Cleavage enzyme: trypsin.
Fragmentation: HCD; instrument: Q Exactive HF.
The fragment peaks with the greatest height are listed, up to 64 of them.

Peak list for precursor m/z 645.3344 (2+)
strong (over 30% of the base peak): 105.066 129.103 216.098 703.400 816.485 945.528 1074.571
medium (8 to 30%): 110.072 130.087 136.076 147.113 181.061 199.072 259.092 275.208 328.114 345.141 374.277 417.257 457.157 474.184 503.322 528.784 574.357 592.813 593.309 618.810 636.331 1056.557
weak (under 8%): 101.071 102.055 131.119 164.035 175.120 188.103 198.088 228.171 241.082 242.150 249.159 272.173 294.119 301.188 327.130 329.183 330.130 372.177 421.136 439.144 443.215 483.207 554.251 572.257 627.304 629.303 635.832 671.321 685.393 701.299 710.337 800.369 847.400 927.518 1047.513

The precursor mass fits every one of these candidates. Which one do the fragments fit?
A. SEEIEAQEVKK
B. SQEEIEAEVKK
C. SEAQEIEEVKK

B

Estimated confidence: confident
Explained peaks:
- 101.071: immonium Q
- 102.055: immonium E
- 129.103: y1-18
- 130.087: y1-17
- 147.113: y1
- 188.103: a2
- 198.088: b2-18
- 199.072: b2-17
- 216.098: b2
- 228.171: int VK
- 241.082: int EE-18
- 259.092: int EE
- 275.208: y2
- 327.130: b3-18
- 328.114: b3-17
- 330.130: int EAE
- 345.141: b3
- 372.177: int EEI
- 374.277: y3
- 443.215: int EIEA
- 457.157: b4-17
- 474.184: b4
- 503.322: y4
- 528.784: y9-18^2+
- 574.357: y5
- 592.813: y10-18^2+
- 593.309: y10-17^2+
- 636.331: precursor-18^2+
- 685.393: y6-18
- 703.400: y6
- 816.485: y7
- 927.518: y8-18
- 945.528: y8
- 1056.557: y9-18
- 1074.571: y9